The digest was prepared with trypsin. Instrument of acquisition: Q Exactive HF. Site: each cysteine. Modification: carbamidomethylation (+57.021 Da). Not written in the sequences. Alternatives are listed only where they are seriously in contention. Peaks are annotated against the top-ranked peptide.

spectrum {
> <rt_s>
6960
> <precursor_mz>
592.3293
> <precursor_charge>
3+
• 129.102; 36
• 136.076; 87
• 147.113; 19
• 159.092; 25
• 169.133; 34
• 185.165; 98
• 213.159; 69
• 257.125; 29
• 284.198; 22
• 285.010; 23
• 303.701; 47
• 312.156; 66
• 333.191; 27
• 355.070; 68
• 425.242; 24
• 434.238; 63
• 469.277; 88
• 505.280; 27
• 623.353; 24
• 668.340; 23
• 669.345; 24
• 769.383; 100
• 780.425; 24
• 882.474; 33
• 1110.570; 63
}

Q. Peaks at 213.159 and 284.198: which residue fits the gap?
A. A difference of 71.039 is observed; it matches alanine (A), residue mass 71.037.

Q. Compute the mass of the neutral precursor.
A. Result 1773.966 Da; calc: (m/z − 1.00728) × 3.

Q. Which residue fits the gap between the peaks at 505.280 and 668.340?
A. A difference of 163.060 is observed; it matches tyrosine (Y), residue mass 163.063.

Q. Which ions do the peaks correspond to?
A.
mz,ion
147.113,y1
333.191,y2
434.238,y3
505.280,y4
668.340,y5
769.383,y6
882.474,y7
1110.570,y9
213.159,b2
284.198,b3
469.277,b5
780.425,b8
129.102,y1-H2O
185.165,a2
257.125,int AAN
312.156,int PVD
425.242,int PVDI
136.076,imm Y
159.092,imm W

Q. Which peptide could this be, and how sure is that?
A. LVAANPVDILTYATWK
Est. probability: 99%
Lower-ranked matches: none

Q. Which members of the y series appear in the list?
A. y1, y2, y3, y4, y5, y6, y7 and y9.